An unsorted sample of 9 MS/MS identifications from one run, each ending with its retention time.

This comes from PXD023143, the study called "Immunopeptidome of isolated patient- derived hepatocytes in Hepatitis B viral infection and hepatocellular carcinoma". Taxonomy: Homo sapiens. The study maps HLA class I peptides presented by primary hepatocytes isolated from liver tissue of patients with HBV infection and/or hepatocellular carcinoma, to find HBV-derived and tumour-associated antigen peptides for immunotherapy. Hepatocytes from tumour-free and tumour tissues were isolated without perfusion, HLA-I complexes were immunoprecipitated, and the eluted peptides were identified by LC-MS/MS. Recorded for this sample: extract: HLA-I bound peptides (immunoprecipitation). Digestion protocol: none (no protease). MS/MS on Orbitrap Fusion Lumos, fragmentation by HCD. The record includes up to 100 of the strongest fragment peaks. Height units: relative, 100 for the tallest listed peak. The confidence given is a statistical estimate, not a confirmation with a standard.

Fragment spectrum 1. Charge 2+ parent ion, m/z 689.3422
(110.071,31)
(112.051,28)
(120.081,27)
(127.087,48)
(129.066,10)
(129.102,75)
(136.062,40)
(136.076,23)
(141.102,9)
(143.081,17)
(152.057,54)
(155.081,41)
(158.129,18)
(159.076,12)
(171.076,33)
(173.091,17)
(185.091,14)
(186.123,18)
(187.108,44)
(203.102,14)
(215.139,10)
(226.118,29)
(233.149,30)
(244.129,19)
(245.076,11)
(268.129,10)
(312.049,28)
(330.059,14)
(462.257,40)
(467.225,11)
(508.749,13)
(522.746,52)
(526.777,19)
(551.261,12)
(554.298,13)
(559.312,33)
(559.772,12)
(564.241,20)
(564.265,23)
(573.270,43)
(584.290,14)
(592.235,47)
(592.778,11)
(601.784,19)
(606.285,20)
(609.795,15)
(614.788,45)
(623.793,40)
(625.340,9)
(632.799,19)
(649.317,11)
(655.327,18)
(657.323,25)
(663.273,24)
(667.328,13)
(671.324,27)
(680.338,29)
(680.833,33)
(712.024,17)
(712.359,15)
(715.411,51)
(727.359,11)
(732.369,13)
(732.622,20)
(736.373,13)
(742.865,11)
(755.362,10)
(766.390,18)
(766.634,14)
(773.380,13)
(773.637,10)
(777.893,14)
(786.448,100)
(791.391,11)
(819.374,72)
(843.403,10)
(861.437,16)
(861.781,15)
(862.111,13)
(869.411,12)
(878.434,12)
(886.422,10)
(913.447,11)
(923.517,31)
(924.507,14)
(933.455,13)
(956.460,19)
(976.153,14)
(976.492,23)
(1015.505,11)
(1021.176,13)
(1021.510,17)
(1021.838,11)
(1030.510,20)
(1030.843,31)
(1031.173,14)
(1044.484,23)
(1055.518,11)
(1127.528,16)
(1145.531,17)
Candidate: (pyro)-QVDEHARPQTTL (very high)
Annotation: imm H at 110.071, y2-H2O at 215.139, y2 at 233.149, y4 at 462.257, b9 2+ at 522.746, y9 2+ at 526.777, y5 at 559.312, a5 at 564.241, b10-H2O 2+ at 564.265, b10 2+ at 573.270, y10 2+ at 584.290, b5 at 592.235, b11-H2O 2+ at 614.788, b11 2+ at 623.793, b6 at 663.273, prec-H2O 2+ at 680.338, prec-NH3 2+ at 680.833, y6 at 715.411, y7 at 786.448, b7 at 819.374, b9 at 1044.484, b10-H2O at 1127.528, b10 at 1145.531
RT: 48.8 min

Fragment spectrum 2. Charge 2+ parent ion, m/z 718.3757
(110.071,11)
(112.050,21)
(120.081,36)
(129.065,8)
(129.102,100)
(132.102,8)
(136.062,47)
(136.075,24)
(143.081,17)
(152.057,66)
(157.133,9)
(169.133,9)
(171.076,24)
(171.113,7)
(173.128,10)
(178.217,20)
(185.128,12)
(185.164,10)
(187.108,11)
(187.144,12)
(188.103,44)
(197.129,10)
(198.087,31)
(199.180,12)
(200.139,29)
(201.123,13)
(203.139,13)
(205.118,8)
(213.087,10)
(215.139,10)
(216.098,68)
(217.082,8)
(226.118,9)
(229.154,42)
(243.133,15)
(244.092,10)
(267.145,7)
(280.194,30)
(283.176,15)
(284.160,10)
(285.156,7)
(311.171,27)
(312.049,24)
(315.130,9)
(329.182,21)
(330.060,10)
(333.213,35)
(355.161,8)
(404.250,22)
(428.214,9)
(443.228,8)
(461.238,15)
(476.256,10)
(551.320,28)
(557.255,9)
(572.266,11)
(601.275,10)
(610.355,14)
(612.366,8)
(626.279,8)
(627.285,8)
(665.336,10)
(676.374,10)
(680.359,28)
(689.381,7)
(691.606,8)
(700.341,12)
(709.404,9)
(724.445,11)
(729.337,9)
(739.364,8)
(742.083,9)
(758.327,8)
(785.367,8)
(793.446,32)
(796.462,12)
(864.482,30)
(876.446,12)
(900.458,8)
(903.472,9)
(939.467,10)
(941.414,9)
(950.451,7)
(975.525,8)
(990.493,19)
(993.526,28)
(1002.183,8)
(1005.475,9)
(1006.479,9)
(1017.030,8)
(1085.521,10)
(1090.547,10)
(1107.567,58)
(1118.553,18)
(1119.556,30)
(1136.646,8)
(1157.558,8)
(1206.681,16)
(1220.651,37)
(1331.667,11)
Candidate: NTLNEALEFAKSV (very high)
Annotation: imm F at 120.081, y2-H2O at 187.108, a2 at 188.103, b2-H2O at 198.087, y2 at 205.118, b2 at 216.098, b3-H2O at 311.171, int. NEA at 315.130, b3 at 329.182, y3 at 333.213, y4 at 404.250, int. LNEA at 428.214, b4 at 443.228, int. ALEF at 461.238, y5 at 551.320, b5 at 572.266, b6-NH3 at 626.279, y6 at 680.359, b7-NH3 at 739.364, y7 at 793.446, y8 at 864.482, y9 at 993.526, b10-H2O at 1085.521, y10-NH3 at 1090.547, y10 at 1107.567, y11 at 1220.651
RT: 85.6 min

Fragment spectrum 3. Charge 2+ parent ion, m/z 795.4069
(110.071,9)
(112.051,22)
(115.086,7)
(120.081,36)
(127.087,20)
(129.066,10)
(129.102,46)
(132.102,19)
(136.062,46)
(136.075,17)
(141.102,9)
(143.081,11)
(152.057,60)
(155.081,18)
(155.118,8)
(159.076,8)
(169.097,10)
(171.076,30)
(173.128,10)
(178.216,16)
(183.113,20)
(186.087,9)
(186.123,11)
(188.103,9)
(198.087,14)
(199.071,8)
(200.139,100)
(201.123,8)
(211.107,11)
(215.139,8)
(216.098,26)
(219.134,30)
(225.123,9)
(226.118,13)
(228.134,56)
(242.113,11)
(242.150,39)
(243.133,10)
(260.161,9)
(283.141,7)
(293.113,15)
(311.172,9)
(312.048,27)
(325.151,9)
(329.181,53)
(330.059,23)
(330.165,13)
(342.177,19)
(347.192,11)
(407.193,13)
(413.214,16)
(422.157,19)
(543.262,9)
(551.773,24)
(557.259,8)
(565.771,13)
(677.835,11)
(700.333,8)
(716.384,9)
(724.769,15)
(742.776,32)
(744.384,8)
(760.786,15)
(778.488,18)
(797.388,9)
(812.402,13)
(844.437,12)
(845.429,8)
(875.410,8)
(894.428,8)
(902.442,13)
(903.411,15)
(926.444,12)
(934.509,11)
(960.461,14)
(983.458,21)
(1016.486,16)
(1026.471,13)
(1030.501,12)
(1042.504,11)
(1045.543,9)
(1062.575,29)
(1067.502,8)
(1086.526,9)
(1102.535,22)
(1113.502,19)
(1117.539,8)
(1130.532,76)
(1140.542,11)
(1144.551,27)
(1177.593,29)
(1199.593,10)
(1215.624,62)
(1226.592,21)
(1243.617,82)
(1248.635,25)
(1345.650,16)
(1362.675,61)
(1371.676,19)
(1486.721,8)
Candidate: NLNADQRNGFIQSL (very high)
Annotation: imm F at 120.081, y1 at 132.102, int. NA at 186.087, int. QS-CO at 188.103, int. QS-H2O at 198.087, a2 at 200.139, y2-H2O at 201.123, b2-NH3 at 211.107, int. QS at 216.098, y2 at 219.134, b2 at 228.134, int. IQ at 242.150, b3-NH3 at 325.151, y3-H2O at 329.181, y3-NH3 at 330.165, b3 at 342.177, y3 at 347.192, b4 at 413.214, b10-NH3 2+ at 557.259, b10 2+ at 565.771, b12-NH3 2+ at 677.835, b7 at 812.402, b8 at 926.444, y8 at 934.509, b9 at 983.458, y9-NH3 at 1045.543, y9 at 1062.575, a10 at 1102.535, b10-NH3 at 1113.502, b10 at 1130.532, y10 at 1177.593, a11 at 1215.624, b11-NH3 at 1226.592, b11 at 1243.617, y11 at 1248.635, y12-NH3 at 1345.650, y12 at 1362.675, b12 at 1371.676
RT: 69.8 min

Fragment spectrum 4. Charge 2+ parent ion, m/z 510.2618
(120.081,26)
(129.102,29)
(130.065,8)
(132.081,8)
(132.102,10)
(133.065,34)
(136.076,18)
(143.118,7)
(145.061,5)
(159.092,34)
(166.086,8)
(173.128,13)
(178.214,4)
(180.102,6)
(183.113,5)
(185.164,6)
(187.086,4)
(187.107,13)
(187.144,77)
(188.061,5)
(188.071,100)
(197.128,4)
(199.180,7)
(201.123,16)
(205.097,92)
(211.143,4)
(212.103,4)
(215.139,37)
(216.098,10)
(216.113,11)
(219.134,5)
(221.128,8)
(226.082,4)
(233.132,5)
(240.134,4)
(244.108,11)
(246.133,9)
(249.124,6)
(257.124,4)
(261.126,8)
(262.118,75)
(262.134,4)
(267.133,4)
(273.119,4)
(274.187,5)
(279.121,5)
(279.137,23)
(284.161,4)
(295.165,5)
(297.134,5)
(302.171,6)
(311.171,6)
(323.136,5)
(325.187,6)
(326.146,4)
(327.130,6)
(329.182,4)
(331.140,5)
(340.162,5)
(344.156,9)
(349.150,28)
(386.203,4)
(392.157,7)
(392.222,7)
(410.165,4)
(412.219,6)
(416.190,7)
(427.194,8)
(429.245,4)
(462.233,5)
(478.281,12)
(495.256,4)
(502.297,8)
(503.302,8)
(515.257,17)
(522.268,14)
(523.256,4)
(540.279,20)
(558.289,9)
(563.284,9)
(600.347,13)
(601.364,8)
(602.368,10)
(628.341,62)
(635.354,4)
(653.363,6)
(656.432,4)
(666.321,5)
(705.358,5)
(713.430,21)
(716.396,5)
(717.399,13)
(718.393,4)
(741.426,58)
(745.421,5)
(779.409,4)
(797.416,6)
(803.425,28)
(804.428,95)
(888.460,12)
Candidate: LSQGATLSGW (very high)
Annotation: imm W at 159.092, a2 at 173.128, b2-H2O at 183.113, y1-H2O at 187.086, b2 at 201.123, y1 at 205.097, y2-H2O at 244.108, int. QGA at 257.124, y2 at 262.118, int. SQG at 273.119, int. TLS-H2O at 284.161, int. TLS at 302.171, b3-H2O at 311.171, b3 at 329.182, y3-H2O at 331.140, int. SQGA at 344.156, y3 at 349.150, b4 at 386.203, y4 at 462.233, b6-H2O at 540.279, b6 at 558.289, y5 at 563.284, b7-H2O at 653.363, b9-H2O at 797.416
Probably co-isolated: RGSDVIIM(ox)L, charge 2, m/z 510.28; its peaks: y1 at 132.102, y2 at 279.137, y3 at 392.222, b4 at 416.190, b5 at 515.257, b6 at 628.341, b7 at 741.426, b8 at 888.460
RT: 71.6 min

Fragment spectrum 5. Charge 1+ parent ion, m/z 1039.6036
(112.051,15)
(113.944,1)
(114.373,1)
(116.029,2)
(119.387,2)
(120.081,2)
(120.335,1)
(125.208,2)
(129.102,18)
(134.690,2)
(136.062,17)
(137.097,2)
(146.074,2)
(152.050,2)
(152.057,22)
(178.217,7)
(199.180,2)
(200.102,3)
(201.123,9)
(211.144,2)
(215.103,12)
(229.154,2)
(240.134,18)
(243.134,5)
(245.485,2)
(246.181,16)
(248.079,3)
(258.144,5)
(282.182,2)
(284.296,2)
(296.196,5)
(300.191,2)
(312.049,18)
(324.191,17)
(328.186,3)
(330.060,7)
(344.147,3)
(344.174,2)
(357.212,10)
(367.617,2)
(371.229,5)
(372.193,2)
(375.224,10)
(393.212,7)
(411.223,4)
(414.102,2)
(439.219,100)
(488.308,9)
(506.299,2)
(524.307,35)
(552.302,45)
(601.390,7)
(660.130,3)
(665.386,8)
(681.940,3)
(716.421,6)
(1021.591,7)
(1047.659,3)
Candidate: (pyro)-QLVDIIEKV (very high)
Annotation: int. VD at 215.103, int. EK-H2O at 240.134, int. IE at 243.134, y2 at 246.181, int. EK at 258.144, a3 at 296.196, b3 at 324.191, int. LVD at 328.186, y3-H2O at 357.212, int. IEK at 371.229, y3 at 375.224, a4 at 411.223, b4 at 439.219, y4 at 488.308, a5 at 524.307, b5 at 552.302, y5 at 601.390, b6 at 665.386, y6 at 716.421, prec-H2O at 1021.591
RT: 100.5 min

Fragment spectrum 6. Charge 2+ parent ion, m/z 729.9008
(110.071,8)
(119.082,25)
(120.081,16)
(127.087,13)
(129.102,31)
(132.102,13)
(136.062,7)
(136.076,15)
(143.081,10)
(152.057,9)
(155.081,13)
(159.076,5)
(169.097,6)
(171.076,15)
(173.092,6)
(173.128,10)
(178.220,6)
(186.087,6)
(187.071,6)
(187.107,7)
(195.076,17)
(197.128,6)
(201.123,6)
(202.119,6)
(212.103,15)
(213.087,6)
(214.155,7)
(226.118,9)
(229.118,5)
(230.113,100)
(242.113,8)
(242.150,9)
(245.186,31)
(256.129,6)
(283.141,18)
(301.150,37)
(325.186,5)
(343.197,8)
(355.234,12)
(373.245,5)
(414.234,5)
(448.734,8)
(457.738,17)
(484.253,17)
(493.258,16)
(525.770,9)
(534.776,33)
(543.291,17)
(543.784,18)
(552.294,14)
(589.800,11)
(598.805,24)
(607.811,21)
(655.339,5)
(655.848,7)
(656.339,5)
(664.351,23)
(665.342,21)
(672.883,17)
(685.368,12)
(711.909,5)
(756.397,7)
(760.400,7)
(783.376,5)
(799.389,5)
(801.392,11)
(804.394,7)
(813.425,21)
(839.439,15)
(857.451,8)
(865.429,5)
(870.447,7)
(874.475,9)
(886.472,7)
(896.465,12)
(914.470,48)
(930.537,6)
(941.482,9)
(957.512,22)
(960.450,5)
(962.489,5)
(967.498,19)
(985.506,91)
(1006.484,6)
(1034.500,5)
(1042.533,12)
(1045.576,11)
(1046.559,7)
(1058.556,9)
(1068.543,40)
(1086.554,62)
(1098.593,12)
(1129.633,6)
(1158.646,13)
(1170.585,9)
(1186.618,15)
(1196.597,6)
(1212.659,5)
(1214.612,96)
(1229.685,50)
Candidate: TQALDRQTATQLL (very high)
Annotation: y1 at 132.102, int. TA-H2O at 155.081, int. TA at 173.092, int. LD-CO at 201.123, a2 at 202.119, b2-H2O at 212.103, b2-NH3 at 213.087, int. QL-CO at 214.155, int. LD at 229.118, b2 at 230.113, int. QL at 242.150, y2 at 245.186, b3-H2O at 283.141, b3 at 301.150, int. TQL-H2O at 325.186, int. TQL at 343.197, y3-H2O at 355.234, y3 at 373.245, b4 at 414.234, b8-H2O 2+ at 448.734, b8 2+ at 457.738, b9-H2O 2+ at 484.253, b9 2+ at 493.258, b10-H2O 2+ at 534.776, b10 2+ at 543.784, b11-H2O 2+ at 598.805, b11 2+ at 607.811, b12 2+ at 664.351, b6 at 685.368, b7 at 813.425, a8 at 886.472, b8-H2O at 896.465, b8 at 914.470, y8 at 930.537, a9 at 957.512, b9-H2O at 967.498, b9 at 985.506, a10 at 1058.556, b10-H2O at 1068.543, b10 at 1086.554, y10 at 1158.646, a11 at 1186.618, b11-H2O at 1196.597, y11-NH3 at 1212.659, b11 at 1214.612, y11 at 1229.685
RT: 62.2 min

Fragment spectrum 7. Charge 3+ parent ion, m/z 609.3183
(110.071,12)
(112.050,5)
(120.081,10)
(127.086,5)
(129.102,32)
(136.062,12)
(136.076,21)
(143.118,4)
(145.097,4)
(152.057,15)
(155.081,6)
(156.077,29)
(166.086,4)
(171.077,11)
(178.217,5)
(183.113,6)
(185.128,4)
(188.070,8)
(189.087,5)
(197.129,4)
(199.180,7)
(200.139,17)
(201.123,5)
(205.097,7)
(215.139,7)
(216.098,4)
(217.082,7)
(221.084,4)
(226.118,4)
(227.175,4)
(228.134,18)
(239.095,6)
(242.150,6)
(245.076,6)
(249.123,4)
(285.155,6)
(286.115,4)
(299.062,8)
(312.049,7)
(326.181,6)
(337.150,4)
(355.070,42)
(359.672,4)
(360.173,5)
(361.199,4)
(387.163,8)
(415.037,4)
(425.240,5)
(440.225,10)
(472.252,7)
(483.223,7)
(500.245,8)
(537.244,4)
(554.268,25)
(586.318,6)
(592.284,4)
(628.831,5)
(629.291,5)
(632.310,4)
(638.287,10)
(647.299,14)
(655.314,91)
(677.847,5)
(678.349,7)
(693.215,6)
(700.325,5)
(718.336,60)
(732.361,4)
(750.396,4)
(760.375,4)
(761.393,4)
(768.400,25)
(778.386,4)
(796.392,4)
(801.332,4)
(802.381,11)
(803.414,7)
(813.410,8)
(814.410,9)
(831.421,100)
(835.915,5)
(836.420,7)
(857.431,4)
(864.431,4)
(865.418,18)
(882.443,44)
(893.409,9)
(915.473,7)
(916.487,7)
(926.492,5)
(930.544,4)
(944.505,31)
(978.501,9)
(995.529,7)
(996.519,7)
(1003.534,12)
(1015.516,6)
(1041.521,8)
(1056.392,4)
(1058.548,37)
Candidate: KSSQSEALLNITNNGIH (very high)
Annotation: imm H at 110.071, y1 at 156.077, int. AL at 185.128, int. SE-CO at 189.087, int. IT-H2O at 197.129, int. LL-CO at 199.180, int. LN-CO at 200.139, int. IT at 215.139, int. SQ at 216.098, int. SE at 217.082, int. LL at 227.175, int. LN at 228.134, b3-H2O at 285.155, int. NNG at 286.115, y3 at 326.181, b7 2+ at 359.672, int. TNNG at 387.163, y4 at 440.225, b5-H2O at 500.245, y5-NH3 at 537.244, y5 at 554.268, b11 2+ at 586.318, b6-H2O at 629.291, y6-NH3 at 638.287, b6 at 647.299, y6 at 655.314, b7-H2O at 700.325, b7 at 718.336, y7-H2O at 750.396, y7 at 768.400, b8-H2O at 813.410, b8 at 831.421, y8-H2O at 864.431, y8-NH3 at 865.418, y8 at 882.443, b9-H2O at 926.492, b9 at 944.505, y9-NH3 at 978.501, y9 at 995.529, b10-NH3 at 1041.521, b10 at 1058.548
RT: 60.4 min

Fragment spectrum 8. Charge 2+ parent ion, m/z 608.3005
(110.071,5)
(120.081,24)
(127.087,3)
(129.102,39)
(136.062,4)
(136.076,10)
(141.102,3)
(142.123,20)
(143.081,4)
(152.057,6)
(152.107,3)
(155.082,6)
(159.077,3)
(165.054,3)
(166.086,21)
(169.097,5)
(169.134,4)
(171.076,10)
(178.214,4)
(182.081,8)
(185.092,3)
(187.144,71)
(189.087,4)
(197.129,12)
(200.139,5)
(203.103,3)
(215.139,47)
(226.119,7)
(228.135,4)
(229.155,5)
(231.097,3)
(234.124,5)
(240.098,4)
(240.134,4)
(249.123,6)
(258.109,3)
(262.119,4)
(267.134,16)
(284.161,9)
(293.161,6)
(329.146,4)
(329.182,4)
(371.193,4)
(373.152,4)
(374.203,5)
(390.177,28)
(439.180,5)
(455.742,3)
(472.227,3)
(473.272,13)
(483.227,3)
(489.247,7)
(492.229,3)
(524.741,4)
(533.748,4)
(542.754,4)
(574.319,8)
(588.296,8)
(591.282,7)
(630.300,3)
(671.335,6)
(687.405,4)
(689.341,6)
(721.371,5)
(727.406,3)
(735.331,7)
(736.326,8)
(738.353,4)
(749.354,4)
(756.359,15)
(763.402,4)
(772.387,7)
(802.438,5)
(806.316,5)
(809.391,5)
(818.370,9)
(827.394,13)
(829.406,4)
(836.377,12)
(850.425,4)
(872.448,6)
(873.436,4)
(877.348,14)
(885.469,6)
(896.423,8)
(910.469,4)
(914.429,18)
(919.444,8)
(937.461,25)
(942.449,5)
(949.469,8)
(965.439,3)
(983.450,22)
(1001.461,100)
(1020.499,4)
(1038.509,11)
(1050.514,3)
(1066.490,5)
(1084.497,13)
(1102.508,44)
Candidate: ITSSAKVDM(ox)TF (very high)
Annotation: imm F at 120.081, int. SA at 159.077, y1 at 166.086, int. TS-H2O at 171.076, a2 at 187.144, int. TS at 189.087, b2-H2O at 197.129, int. AK at 200.139, b2 at 215.139, y2-H2O at 249.123, y2 at 267.134, b3-H2O at 284.161, b4-H2O at 371.193, int. SSAK at 374.203, y9-H2O 2+ at 492.229, y10-H2O 2+ at 542.754, b7 at 687.405, y6-H2O at 738.353, y6 at 756.359, y7-CH4SO at 763.402, b8 at 802.438, y7-H2O at 809.391, y7 at 827.394, y8-CH4SO at 850.425, b9-CH4SO at 885.469, y8-H2O at 896.423, y8 at 914.429, y9-CH4SO at 937.461, b9 at 949.469, y9-H2O at 983.450, y9 at 1001.461, y10-CH4SO at 1038.509, b10 at 1050.514, y10-H2O at 1084.497, y10 at 1102.508
RT: 48.5 min

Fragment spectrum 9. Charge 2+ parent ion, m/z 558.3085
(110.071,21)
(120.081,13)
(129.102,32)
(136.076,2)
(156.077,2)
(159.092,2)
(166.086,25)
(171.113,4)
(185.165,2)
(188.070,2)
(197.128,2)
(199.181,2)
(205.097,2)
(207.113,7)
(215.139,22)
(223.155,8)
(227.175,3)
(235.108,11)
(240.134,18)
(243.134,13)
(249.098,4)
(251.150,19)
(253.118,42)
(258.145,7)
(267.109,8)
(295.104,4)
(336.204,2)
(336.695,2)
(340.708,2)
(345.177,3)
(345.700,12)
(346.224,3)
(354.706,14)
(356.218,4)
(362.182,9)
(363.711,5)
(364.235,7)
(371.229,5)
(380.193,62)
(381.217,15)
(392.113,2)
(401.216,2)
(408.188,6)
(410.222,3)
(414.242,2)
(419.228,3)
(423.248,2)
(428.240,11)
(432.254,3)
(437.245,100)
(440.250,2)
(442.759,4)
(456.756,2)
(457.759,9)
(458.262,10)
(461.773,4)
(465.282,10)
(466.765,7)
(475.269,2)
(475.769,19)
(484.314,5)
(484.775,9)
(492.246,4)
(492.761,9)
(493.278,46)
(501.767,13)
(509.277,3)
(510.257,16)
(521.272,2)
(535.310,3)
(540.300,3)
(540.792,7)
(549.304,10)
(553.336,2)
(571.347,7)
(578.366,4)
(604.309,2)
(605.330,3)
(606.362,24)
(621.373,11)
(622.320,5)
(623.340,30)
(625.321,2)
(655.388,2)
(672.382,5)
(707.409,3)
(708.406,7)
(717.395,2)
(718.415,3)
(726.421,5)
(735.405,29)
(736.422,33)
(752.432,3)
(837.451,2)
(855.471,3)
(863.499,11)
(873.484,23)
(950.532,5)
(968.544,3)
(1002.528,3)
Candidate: EILHEIKSF (high)
Annotation: imm H at 110.071, imm F at 120.081, y1 at 166.086, int. IL-CO at 199.181, a2 at 215.139, int. LH-CO at 223.155, int. IL at 227.175, y2-H2O at 235.108, b2 at 243.134, int. HE-H2O at 249.098, int. LH at 251.150, y2 at 253.118, int. HE at 267.109, b3 at 356.218, int. LHE-H2O at 362.182, int. ILH at 364.235, int. EIK at 371.229, int. LHE at 380.193, y3 at 381.217, b7-H2O 2+ at 423.248, y7-H2O 2+ at 428.240, b7 2+ at 432.254, y7 2+ at 437.245, int. EIKS at 458.262, a4 at 465.282, b8-H2O 2+ at 466.765, b4-H2O at 475.269, b8 2+ at 475.769, b4 at 493.278, prec-H2O 2+ at 549.304, b5-H2O at 604.309, y5-H2O at 605.330, b5 at 622.320, y5 at 623.340, a6 at 707.409, b6-H2O at 717.395, b6 at 735.405, y7-H2O at 855.471, b7 at 863.499, y7 at 873.484, b8 at 950.532
RT: 53.3 min